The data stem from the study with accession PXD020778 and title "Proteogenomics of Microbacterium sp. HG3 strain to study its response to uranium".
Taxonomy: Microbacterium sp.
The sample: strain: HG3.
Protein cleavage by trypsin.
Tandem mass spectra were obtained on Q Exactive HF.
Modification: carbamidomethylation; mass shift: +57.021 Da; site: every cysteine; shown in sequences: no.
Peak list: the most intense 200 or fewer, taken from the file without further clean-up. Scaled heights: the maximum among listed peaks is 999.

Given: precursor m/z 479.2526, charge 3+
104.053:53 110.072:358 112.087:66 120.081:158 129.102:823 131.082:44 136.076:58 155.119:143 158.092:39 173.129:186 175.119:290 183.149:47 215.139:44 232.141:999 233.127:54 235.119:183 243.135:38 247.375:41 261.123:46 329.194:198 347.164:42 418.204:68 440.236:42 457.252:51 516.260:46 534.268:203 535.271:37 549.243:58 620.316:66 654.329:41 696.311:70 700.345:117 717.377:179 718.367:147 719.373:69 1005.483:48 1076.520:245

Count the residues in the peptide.
Peptide length = 13 residues.

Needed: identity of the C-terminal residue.
It is arginine (R).

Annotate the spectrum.
y1 at 175.119, y2 at 232.141, y3 at 347.164, y4 at 418.204, y5 at 549.243, y6 at 696.311, y12²⁺ at 654.329, y1-NH3 at 158.092, imm. M at 104.053, imm. R-NH3 at 112.087, imm. F at 120.081

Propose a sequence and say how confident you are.
KAADRVVFMADGR
Match confidence: 99%

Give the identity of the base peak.
That peak, m/z 232.141, is y2: the last 2 residues (GR), charge 1+.

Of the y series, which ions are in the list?
y1, y2, y3, y4, y5, y6 and y12.

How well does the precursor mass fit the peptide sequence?
The expected m/z is 479.2540, making the error -2.9 ppm.